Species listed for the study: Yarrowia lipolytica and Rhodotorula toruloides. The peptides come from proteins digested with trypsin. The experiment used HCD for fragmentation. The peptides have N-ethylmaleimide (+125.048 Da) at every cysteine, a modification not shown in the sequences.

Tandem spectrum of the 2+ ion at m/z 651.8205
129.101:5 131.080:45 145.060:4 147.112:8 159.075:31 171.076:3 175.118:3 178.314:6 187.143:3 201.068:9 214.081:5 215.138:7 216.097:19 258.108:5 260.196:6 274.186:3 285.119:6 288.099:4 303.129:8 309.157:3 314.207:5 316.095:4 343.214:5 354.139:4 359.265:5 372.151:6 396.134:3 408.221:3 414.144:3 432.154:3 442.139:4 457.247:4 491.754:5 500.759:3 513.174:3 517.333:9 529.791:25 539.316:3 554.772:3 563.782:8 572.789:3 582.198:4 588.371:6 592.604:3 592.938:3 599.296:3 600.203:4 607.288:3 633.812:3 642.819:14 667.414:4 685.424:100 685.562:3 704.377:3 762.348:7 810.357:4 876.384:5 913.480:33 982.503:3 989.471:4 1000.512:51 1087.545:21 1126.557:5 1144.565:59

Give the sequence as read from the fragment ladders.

The precursor's neutral mass is 1301.626 Da, given m/z 651.8205 and charge 2+.

Start at 19.018 (water plus a proton) and follow the y series from the C-terminus:
y1 147.112: +128.094 = K
y2 260.196: +113.084 = L/I
y3 359.265: +99.069 = V
y5 517.333: +158.068 = maybe A + S, or G + T; order not shown
y6 588.371: +71.038 = A
y7 685.424: +97.053 = P
y8 913.480: +228.056 = C(+125.05)
y9 1000.512: +87.032 = S
y10 1087.545: +87.033 = S
y11 1144.565: +57.020 = G
Taking the last y ion from MH+ leaves 158.07 = maybe A + S, or G + T; order not shown

b-ion ladder, read starting at the N-terminus, from a single proton (1.007):
b2 159.075: +158.068 = maybe A + S, or G + T; order not shown
b3 216.097: +57.022 = G
b4 303.129: +87.032 = S

Together the steps give [158.068]GSSCPA[158.068]VLK, with each open stretch written as its mass. Read L as L or I.

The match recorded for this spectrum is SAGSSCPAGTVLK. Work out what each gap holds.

158.068 = SA (calculated 158.069)
158.068 = GT (calculated 158.069)
Peptide mass: 1301.629 Da (calculated).

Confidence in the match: very strong
Identified fragments:
ion	m/z
y1	147.112
y2	260.196
y3	359.265
y5	517.333
y6	588.371
y7	685.424
y7²⁺	343.214
y8	913.480
y8²⁺	457.247
y9	1000.512
y9²⁺	500.759
y10	1087.545
y11	1144.565
y11²⁺	572.789
b2	159.075
b3	216.097
b4	303.129
y1-H2O	129.101
y7-H2O	667.414
y9-H2O	982.503
y9-H2O²⁺	491.754
y11-H2O	1126.557
y11-H2O²⁺	563.782
y12-H2O²⁺	599.296
b4-H2O	285.119
b5-H2O	372.151
b6-H2O	600.203
a2	131.080
parent-H2O²⁺	642.819
int(GS)	145.060
int(SC-CO)	288.099
int(TVL)	314.207
int(SC)	316.095
int(PAGTVL)	539.316